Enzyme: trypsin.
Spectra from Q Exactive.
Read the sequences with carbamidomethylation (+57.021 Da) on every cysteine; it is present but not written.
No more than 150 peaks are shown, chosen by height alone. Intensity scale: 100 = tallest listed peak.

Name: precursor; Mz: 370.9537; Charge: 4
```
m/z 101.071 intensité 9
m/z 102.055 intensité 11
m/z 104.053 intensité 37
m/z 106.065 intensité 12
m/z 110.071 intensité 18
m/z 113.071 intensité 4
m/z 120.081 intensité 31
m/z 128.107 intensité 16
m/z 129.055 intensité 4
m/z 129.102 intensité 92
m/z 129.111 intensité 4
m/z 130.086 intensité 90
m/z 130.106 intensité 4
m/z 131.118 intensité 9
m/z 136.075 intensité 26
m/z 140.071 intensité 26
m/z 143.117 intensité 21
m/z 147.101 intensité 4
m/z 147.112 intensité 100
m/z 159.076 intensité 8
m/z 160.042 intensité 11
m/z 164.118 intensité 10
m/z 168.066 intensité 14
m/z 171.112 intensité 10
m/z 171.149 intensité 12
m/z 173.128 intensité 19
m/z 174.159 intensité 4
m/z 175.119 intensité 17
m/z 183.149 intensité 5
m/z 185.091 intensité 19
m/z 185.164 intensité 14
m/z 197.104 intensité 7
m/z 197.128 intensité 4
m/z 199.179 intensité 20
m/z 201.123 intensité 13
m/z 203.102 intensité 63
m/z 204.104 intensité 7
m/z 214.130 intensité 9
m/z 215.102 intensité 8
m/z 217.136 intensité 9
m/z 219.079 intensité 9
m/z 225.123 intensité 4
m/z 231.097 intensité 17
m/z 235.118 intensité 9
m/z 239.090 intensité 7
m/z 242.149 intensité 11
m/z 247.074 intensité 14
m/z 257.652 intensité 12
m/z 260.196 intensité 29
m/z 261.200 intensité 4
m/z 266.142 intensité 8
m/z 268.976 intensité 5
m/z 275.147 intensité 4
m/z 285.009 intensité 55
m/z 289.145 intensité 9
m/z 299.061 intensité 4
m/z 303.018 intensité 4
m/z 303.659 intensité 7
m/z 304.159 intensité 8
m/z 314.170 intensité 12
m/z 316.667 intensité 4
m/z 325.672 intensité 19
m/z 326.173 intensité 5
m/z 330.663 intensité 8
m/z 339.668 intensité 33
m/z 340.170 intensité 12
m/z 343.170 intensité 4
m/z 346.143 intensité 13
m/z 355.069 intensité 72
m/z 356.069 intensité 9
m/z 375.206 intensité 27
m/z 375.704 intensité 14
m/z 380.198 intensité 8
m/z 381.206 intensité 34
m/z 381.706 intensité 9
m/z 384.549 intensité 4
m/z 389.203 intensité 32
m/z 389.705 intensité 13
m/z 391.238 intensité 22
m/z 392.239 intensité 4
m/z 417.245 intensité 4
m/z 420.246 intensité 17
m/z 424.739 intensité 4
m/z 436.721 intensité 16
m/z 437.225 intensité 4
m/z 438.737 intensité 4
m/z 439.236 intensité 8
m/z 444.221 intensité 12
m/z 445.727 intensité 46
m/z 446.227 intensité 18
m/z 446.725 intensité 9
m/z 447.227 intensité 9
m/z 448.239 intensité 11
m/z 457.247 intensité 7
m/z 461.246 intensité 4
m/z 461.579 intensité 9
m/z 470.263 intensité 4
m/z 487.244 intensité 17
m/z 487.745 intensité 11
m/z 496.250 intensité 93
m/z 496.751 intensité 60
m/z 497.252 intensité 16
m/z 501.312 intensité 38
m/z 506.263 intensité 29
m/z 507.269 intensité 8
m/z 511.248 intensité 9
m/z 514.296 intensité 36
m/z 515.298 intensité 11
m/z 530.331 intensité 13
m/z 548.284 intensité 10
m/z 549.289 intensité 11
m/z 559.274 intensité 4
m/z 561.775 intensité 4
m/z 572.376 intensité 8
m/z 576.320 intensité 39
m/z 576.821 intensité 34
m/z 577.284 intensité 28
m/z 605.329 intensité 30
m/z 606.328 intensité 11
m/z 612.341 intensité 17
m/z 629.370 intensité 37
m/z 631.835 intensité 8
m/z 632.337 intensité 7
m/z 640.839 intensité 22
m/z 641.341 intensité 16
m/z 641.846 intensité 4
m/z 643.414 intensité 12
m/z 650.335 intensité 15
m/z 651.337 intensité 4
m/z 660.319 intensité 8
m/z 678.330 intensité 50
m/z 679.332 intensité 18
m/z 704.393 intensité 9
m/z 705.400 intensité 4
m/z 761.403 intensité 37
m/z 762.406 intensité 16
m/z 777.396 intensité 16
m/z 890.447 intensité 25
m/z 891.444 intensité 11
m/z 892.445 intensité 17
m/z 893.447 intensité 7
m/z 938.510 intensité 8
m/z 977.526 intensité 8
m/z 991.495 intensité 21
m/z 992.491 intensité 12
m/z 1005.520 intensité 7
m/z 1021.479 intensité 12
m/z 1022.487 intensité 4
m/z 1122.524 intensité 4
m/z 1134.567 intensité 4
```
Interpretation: VTEGRPHVVDMIK
Confidence: very high, 99%
Modified residues: none
Molecular formula: C64H109N19O19S
Theoretical neutral mass: 1479.7868 Da
Precursor error: -0.7 ppm
Intensity explained: 32%
Measured neutral mass: 1479.786 Da
Stretches of unproven order: G4-R5, P6-H7
Peak annotations: [(147.112, "y1"), (129.102, "y1-H2O"), (130.086, "y1-NH3"), (576.320, "y10++"), (104.053, "imm. M"), (576.821, "y10++ M+1"), (389.203, "b7++"), (605.329, "y5"), (260.196, "y2"), (506.263, "y4"), (640.839, "y11++"), (391.238, "y3"), (173.128, "a2"), (110.071, "imm. H"), (641.341, "y11++ M+1"), (777.396, "b7"), (389.705, "b7++ M+1"), (346.143, "internal-VDM"), (201.123, "b2"), (314.170, "internal-VVD"), (444.221, "internal-TEGR"), (606.328, "y5 M+1"), (102.055, "imm. E"), (448.239, "internal-GRPH"), (548.284, "internal-PHVVD"), (704.393, "y6"), (380.198, "b7-H2O++"), (507.269, "y4 M+1"), (938.510, "y8"), (631.835, "y11-H2O++"), (632.337, "y11-H2O++ M+1"), (343.170, "internal-EGR"), (384.549, "y10+++"), (438.737, "b8++"), (261.200, "y2 M+1"), (461.246, "y12+++"), (705.400, "y6 M+1"), (641.846, "y11++ M+2"), (130.106, "y1-H2O M+1"), (392.239, "y3 M+1")]